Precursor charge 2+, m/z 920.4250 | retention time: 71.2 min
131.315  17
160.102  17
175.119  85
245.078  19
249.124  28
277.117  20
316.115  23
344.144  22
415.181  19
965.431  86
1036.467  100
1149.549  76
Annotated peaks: y1 +R = 175.119, y8 = 965.431, y9 +A = 1036.467, y10 +I = 1149.549, b2 +EF = 277.117, a2 = 249.124, internal-DE = 245.078, internal-ADE = 316.115, internal-DEV = 344.144, internal-ADEV = 415.181
Top candidate: EFADEVIAPQSYEADR
P(correct): 90%
Alternative assignments: none
PTMs: none; Calculated monoisotopic mass: 1838.8323 Da; Share of listed intensity explained: 93%; Bond coverage: 5 of 15

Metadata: This sample is of Microbacterium sp. LEw-1055 origin. The sample: strain: Viu22. The digestion used trypsin. Analysis was carried out on Q Exactive HF.